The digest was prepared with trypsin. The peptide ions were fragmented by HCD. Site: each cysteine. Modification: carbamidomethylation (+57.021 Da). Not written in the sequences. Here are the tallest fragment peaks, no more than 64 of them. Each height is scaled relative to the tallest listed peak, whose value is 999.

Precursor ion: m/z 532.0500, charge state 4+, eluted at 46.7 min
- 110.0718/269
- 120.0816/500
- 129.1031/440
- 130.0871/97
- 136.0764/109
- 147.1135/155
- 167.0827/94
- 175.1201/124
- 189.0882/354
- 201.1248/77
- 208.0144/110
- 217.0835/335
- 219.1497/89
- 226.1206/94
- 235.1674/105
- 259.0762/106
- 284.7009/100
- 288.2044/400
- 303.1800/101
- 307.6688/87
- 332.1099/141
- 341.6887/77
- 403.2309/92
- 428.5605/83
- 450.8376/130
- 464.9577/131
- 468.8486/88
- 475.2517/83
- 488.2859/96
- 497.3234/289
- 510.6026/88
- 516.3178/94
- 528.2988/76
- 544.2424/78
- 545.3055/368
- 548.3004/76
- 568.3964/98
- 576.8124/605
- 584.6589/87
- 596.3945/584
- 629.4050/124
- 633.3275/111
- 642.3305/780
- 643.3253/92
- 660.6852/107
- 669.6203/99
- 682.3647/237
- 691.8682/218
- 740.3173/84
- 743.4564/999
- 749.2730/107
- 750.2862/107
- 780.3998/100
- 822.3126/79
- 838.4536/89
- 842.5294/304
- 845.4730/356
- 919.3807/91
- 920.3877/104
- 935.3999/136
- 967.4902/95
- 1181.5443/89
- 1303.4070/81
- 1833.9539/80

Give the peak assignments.
147.11: y1 | 488.29: y5 | 545.31: y6 | 682.36: y7 | 341.69: y7++ | 838.45: y9 | 967.49: y10 | 548.30: y11++ | 576.81: y12++ | 642.33: y13++ | 428.56: y13+++ | 691.87: y14++ | 510.60: y15+++ | 497.32: b5 | 596.39: b6 | 743.46: b7 | 842.53: b8 | 584.66: b18+++ | 129.10: y1-H2O | 130.09: y1-NH3 | 475.25: y10-H2O++ | 633.33: y13-H2O++ | 568.40: a6 | 110.07: imm. H | 120.08: imm. F

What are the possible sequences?
AGRVLVFVMGKEGVHGGGLNK
Match probability: 99%
Alternatives: n/a

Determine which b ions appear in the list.
b5, b6, b7, b8 and b18.

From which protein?
Profilin-2 (PFN2, P35080), residues 106 to 126.

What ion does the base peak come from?
The identity of the m/z 743.4564 peak is b7: the first 7 residues (AGRVLVF), charge 1+.